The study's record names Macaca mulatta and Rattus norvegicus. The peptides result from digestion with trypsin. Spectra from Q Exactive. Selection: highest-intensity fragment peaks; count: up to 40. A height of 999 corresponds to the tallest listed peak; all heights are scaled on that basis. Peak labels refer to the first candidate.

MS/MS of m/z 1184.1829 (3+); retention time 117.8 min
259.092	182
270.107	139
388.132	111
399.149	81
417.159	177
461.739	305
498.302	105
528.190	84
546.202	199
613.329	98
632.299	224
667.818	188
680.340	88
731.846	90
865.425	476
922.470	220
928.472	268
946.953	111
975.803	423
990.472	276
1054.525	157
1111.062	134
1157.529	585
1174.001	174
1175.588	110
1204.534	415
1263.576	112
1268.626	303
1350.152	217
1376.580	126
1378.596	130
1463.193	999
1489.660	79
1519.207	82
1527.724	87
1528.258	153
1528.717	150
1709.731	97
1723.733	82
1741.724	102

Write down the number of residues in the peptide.
30 residues in total.

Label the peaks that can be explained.
680.34 y5, 922.47 y7 +LE, 461.74 y7²⁺, 1263.58 y10 +PED, 632.30 y10²⁺, 667.82 y11²⁺ +A, 731.85 y12²⁺ +Q, 865.43 y15²⁺ +PGI, 946.95 y16²⁺ +Y, 990.47 y17²⁺ +S, 1054.53 y18²⁺ +K, 1111.06 y19²⁺ +I, 1175.59 y20²⁺ +E, 1268.63 y22²⁺ +GE, 1350.15 y23²⁺ +Y, 1463.19 y25²⁺ +PE, 1527.72 y26²⁺ +E, 1519.21 y26-NH3²⁺, 270.11 b3-H3PO4, 399.15 b4-H3PO4, 528.19 b5-H3PO4, 1723.73 b15-H3PO4, 259.09 int. EE, 388.13 int. EEE

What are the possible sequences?
AS(ph)EEEPEYGEEIKSYPGIQAPEDLEGERYR 90%

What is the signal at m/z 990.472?
At m/z 990.472 the ion is y17²⁺, which denotes the last 17 residues (SYPGIQAPEDLEGERYR), charge 2+.

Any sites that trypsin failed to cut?
The number of missed sites is 2: after K13 and R28.

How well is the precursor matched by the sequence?
Calc. m/z 1184.1893, error -5.4 ppm.